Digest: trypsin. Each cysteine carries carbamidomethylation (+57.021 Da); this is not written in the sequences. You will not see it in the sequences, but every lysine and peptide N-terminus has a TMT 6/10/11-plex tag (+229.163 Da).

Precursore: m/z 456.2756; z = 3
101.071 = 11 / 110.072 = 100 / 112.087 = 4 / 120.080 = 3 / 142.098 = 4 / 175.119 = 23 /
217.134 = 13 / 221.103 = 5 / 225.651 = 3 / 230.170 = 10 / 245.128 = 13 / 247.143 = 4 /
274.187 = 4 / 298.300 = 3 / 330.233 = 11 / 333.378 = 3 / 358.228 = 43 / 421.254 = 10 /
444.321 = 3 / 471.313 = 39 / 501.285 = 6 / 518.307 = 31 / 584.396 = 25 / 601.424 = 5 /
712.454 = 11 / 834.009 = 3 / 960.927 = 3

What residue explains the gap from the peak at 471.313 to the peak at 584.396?
The difference is 113.083, which corresponds to leucine or isoleucine (L/I), residue mass 113.084.

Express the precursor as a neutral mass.
From (m/z − 1.00728) × 3 we get 1365.805 Da.

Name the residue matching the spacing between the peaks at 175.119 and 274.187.
The separation is 99.068, consistent with valine (V) at residue mass 99.068.

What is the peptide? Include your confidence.
QLLQHPFVR
Chance of being right: 99%

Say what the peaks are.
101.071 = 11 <Imm-Q> / 110.072 = 100 <Imm-H> / 112.087 = 4 <Imm-R-17> / 120.080 = 3 <Imm-F> / 142.098 = 4 <none> / 175.119 = 23 <y1> /
217.134 = 13 <int. PF-28> / 221.103 = 5 <none> / 225.651 = 3 <none> / 230.170 = 10 <intact tag> / 245.128 = 13 <int. PF> / 247.143 = 4 <int. FV> /
274.187 = 4 <y2> / 298.300 = 3 <none> / 330.233 = 11 <a1> / 333.378 = 3 <none> / 358.228 = 43 <b1> / 421.254 = 10 <y3> /
444.321 = 3 <none> / 471.313 = 39 <b2> / 501.285 = 6 <y4-17> / 518.307 = 31 <y4> / 584.396 = 25 <b3> / 601.424 = 5 <none> /
712.454 = 11 <b4> / 834.009 = 3 <none> / 960.927 = 3 <none>

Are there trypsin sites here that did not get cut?
None were missed.